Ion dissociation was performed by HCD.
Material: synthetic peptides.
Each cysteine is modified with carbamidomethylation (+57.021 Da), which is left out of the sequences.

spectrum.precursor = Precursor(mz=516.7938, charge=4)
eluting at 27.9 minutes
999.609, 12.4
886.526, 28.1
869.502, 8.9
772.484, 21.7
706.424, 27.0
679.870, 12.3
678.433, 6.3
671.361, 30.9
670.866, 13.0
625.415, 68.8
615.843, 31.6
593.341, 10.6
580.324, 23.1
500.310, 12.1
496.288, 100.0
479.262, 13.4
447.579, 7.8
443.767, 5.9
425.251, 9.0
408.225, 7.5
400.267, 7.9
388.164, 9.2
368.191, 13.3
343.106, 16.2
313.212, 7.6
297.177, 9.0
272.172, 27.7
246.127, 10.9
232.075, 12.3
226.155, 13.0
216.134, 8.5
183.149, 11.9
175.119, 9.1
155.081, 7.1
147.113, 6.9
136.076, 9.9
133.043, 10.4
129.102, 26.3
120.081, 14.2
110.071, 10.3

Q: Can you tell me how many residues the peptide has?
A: Length: 18 residues.

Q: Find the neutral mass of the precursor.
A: Evaluating 4 × (m/z − 1.00728) gives 2063.146 Da.

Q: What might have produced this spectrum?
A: KPAQAPIQACLNFPKKPR (confidence 99%)

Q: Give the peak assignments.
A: 120.08 imm F | 133.04 imm C(cam) | 175.12 y_1+ | 226.16 b_2+ | 232.08 int(AC) | 272.17 y_2+ | 297.18 b_6++ | 313.21 y_5++ | 368.19 int(PAQA) | 388.16 int(CLN) | 400.27 y_3+ | 408.23 b_4-NH3+ | 425.25 b_4+ | 443.77 y_7++ | 479.26 b_5-NH3+ | 496.29 b_5+ | 500.31 y_8++ | 580.32 y_9++ | 593.34 b_6+ | 615.84 y_10++ | 625.42 y_5+ | 671.36 y_11-NH3++ | 678.43 a_7+ | 679.87 y_11++ | 706.42 b_7+ | 772.48 y_6+ | 869.50 y_7-NH3+ | 886.53 y_7+ | 999.61 y_8+

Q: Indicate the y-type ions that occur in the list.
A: y1, y2, y3, y5, y6, y7, y8, y9, y10 and y11.